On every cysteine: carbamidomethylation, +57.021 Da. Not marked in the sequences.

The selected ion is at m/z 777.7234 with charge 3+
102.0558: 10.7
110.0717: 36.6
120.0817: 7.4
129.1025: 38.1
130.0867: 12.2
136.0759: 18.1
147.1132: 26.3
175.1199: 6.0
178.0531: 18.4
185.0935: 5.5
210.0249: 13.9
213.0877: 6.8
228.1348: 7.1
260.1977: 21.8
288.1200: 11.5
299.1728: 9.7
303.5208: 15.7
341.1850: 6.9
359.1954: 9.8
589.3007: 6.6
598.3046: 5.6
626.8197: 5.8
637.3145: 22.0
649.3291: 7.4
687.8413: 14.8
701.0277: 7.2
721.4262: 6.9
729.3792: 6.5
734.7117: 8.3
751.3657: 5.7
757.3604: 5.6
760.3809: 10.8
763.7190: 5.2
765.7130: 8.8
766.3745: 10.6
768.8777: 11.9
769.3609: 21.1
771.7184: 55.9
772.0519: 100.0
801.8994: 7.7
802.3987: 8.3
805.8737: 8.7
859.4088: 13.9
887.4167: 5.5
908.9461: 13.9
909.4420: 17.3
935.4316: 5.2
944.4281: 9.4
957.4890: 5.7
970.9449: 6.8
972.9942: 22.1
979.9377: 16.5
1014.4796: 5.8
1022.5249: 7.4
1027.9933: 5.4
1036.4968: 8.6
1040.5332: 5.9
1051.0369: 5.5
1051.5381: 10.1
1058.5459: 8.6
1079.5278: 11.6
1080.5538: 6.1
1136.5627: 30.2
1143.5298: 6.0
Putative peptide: ETGVKVDVETHGGGEDYNALLK (firm)
Modifications: none
Elemental formula: C100H159N27O37
Calculated mass: 2330.1390 Da
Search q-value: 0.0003
Source protein: Extracellular solute-binding protein (KB449_26640, A0ABT6TP79)
Observed mass: 2330.148 Da
Order not shown by the fragments: V8-E9, G14-D16
Peak assignments:
- a1, 102.0558
- imm. H, 110.0717
- y1-H2O, 129.1025
- y1-NH3, 130.0867
- imm. Y, 136.0759
- y1, 147.1132
- b2-H2O, 213.0877
- y2, 260.1977
- b3, 288.1200
- b6-NH3 2+, 299.1728
- b11-H2O 2+, 589.3007
- b11 2+, 598.3046
- b12 2+, 626.8197
- y12 2+, 637.3145
- y13 2+, 687.8413
- y20 3+, 701.0277
- y6, 721.4262
- b7, 729.3792
- y21 3+, 734.7117
- prec-H2O 3+, 771.7184
- prec-NH3 3+, 772.0519
- y15 2+, 801.8994
- y15 2+ iso1, 802.3987
- b16 2+, 805.8737
- y16 2+, 859.4088
- b17 2+, 887.4167
- y17 2+, 908.9461
- y17 2+ iso1, 909.4420
- b18-H2O 2+, 935.4316
- b18 2+, 944.4281
- b9, 957.4890
- b19-H2O 2+, 970.9449
- y18 2+, 972.9942
- b19 2+, 979.9377
- y9, 1022.5249
- b20 2+, 1036.4968
- b10-H2O, 1040.5332
- y20 2+, 1051.0369
- y20 2+ iso1, 1051.5381
- b10, 1058.5459
- y10, 1079.5278
- y11, 1136.5627

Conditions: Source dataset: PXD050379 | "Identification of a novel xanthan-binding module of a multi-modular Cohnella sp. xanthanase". Organism of origin: Cohnella sp. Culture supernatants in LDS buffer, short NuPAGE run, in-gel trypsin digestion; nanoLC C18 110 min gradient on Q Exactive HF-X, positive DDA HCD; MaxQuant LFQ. Sample details: strain: 56 VKM B-36720; genome: JAZDQE000000000; material: culture supernatant (secretome); extract: in-gel tryptic digest. Proteins were cut into peptides with trypsin. How were the ions fragmented? By HCD.